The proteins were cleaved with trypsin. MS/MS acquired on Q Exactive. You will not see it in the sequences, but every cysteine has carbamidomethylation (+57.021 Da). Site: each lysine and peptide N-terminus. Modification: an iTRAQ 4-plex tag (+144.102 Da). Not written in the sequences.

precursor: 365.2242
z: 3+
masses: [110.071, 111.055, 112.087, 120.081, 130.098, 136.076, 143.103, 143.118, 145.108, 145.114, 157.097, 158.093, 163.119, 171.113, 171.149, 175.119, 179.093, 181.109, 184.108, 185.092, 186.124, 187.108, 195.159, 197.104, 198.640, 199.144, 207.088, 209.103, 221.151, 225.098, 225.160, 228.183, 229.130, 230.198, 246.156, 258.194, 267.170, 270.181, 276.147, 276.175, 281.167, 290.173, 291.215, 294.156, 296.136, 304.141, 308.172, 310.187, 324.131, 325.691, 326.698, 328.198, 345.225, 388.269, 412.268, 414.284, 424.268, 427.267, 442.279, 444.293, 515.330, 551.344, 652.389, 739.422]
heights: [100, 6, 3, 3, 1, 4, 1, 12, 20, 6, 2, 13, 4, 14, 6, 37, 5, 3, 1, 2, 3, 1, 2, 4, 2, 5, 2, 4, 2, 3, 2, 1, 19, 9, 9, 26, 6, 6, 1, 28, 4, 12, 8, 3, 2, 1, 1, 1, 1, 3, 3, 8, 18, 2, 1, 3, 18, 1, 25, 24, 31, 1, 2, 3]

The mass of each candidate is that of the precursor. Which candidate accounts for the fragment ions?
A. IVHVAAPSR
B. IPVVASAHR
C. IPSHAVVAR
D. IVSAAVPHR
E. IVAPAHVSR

Option C.

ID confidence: secure
Annotated peaks: 110.07 is imm(H), 175.12 is y1+, 515.33 is y5+, 258.19 is b1+, 442.28 is b3+, 444.29 is y4+, 145.11 is tag ion, 229.13 is y2-NH3+, 345.23 is y3+, 424.27 is b3-H2O+, 171.11 is int AV, 158.09 is y1-NH3+, 143.12 is int AV-CO, 290.17 is b4++, 230.20 is a1+, 246.16 is y2+, 328.20 is y3-NH3+, 171.15 is int VV-CO, 270.18 is int AVV, 199.14 is int VV, 197.10 is int SH-CO, 209.10 is int HA, 281.17 is b4-H2O++, 326.70 is y6++, 225.10 is int SH, 325.69 is b5++, 414.28 is a3+, 112.09 is imm(R-NH3), 739.42 is y7+, 181.11 is int HA-CO, 652.39 is y6+, 157.10 is int PS-CO, 207.09 is int SH-H2O, 296.14 is int SHA, 185.09 is int PS, 427.27 is y4-NH3+, 308.17 is int HAV